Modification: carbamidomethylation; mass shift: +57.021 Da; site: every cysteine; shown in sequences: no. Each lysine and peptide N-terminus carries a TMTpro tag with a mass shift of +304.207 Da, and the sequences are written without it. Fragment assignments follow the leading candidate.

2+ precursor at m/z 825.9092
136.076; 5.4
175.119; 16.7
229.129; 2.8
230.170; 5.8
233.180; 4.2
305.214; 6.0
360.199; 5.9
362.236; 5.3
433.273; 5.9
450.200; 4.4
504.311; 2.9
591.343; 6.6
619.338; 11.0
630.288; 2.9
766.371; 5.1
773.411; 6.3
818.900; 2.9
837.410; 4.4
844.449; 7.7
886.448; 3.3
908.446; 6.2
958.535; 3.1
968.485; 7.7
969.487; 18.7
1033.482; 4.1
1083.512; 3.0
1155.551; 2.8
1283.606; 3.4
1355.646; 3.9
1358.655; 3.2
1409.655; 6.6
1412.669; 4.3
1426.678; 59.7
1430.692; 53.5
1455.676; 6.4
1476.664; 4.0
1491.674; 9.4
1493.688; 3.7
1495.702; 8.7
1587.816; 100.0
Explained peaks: 136.076 = imm(Y); 175.119 = y1; 305.214 = tag ion; 362.236 = b1; 433.273 = b2; 450.200 = y3-NH3; 504.311 = b3; 591.343 = a4; 619.338 = b4; 630.288 = y4; 766.371 = b5; 773.411 = b6-CH4SO; 837.410 = b6; 844.449 = b7-CH4SO; 908.446 = b7; 968.485 = y8-CH4SO; 1083.512 = y9-CH4SO
Ranked matches:
1. GAADM(+15.99)AAIYYER (99%)
Modified residues: oxidation on M5 | Molecular formula: C66[13C]7H112N16[15N]2O23S | Calculated mass: 1649.8044 Da | Precursor mass error: -0.3 ppm | Cleavages seen: 9 of 11 | Source protein: glycerophosphocholine cholinephosphodiesterase (ENPP6, A0A9F2QW06) | Position in protein: 178-189 | Order not shown by the fragments: Y9-E11

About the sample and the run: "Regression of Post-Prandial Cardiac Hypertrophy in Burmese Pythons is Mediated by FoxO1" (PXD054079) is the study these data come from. Material from Python bivittatus was analysed. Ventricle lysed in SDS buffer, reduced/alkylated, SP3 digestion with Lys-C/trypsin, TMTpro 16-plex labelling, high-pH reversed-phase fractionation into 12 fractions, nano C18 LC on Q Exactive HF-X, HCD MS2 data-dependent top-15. Cleavage enzyme: trypsin. Analysis was carried out on Q Exactive HF-X. Fragment peaks have been charge-reduced to 1+ wherever their charge could be determined.